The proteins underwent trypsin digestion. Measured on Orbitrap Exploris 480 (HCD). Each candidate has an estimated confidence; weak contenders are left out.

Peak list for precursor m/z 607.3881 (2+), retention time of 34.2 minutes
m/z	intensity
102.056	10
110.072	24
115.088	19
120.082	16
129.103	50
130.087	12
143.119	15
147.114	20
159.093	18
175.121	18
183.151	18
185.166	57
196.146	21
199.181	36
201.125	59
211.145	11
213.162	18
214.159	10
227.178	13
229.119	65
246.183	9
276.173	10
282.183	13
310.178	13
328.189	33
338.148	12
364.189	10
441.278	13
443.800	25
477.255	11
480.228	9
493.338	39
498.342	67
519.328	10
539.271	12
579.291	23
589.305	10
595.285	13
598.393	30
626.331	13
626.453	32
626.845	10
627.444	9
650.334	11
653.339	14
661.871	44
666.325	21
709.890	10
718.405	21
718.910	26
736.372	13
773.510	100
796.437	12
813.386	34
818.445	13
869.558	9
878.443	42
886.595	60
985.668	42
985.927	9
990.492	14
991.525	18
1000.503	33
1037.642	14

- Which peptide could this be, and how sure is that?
  EVVLFKPLLR - very high, 98%

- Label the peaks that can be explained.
  175.121: y1 | 498.342: y4 | 773.510: y6 | 886.595: y7 | 443.800: y7 2+ | 985.668: y8 | 493.338: y8 2+ | 229.119: b2 | 328.189: b3 | 441.278: b4 | 869.558: y7-NH3 | 310.178: b3-H2O | 102.056: a1 | 201.125: a2 | 598.393: parent-H2O 2+ | 183.151: internal-PL-CO | 185.166: internal-VL-CO | 199.181: internal-LL-CO | 211.145: internal-PL | 213.162: internal-VL | 227.178: internal-LL | 276.173: internal-FK | 120.082: imm F

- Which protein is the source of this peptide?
  Chaperone protein ClpB (clpB, A0A4P6HKD8, Solidesulfovibrio carbinolicus), residues 769 to 778.